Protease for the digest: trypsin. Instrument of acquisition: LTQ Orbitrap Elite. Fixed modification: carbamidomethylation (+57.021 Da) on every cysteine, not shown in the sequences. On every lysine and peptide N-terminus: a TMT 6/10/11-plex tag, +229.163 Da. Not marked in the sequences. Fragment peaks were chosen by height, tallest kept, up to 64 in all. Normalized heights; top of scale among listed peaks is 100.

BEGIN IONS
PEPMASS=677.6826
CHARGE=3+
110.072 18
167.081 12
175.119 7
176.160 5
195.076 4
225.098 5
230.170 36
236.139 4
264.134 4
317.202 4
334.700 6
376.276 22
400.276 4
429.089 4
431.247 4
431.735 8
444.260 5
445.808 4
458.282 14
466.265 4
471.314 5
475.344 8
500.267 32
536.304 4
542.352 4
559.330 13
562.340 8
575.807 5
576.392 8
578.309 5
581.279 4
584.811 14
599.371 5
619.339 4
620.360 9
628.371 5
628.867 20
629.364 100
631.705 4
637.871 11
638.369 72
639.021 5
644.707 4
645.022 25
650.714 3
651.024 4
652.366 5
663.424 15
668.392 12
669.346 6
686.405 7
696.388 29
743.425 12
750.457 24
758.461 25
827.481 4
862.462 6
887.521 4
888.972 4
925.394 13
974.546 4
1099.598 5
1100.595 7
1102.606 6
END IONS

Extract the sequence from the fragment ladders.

Precursor record: m/z 677.6826 | charge 3+ | neutral mass 2030.026 Da.

y series, C-terminal end first, starting from the mass of water plus a proton (19.018):
y1 376.276: +357.258 = K(+229.16)
y2 475.344: +99.068 = V
y3 576.392: +101.048 = T
y4 663.424: +87.032 = S
y5 750.457: +87.033 = S
y6 887.521: +137.064 = H
y7 974.546: +87.025 = S
Difference between MH+ and the last y ion: 1056.49 = a gap that this step does not resolve

Beginning at a proton (1.007), read the b ions from the N-terminus:
b2 458.282: +457.275 = perhaps D + L/I, or E + V, or M + P, after taking off the terminal +229.16 (order unknown)
b3 559.330: +101.048 = T
b4 696.388: +137.058 = H

Given the precursor mass, the b ion at 696.388 and the y ion at 974.546 break bonds that are 361.11 apart: a gap that this step does not resolve

That gives [gap 457.275]TH[gap 361.11]SHSSTVK; these steps do not settle the rest.

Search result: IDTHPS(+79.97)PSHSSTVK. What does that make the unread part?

(+229.16)-ID accounts for the 457.275 gap (calc. 457.274).
PS(+79.97)P accounts for the 361.11 gap (calc. 361.104).
Total: 2030.024 Da calculated, 2030.026 Da from the precursor.

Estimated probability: 99%
What each peak is: 110.072 = immonium H, 230.170 = whole tag, 376.276 = y(1)+, 431.735 = b(6)-H3PO4++, 444.260 = y(6)++, 458.282 = b(2)+, 475.344 = y(2)+, 536.304 = y(8)++, 559.330 = b(3)+, 576.392 = y(3)+, 619.339 = y(10)-H3PO4++, 645.022 = precursor-H3PO4+++, 663.424 = y(4)+, 668.392 = a(4)+, 696.388 = b(4)+, 750.457 = y(5)+, 862.462 = b(6)-H3PO4+, 887.521 = y(6)+, 974.546 = y(7)+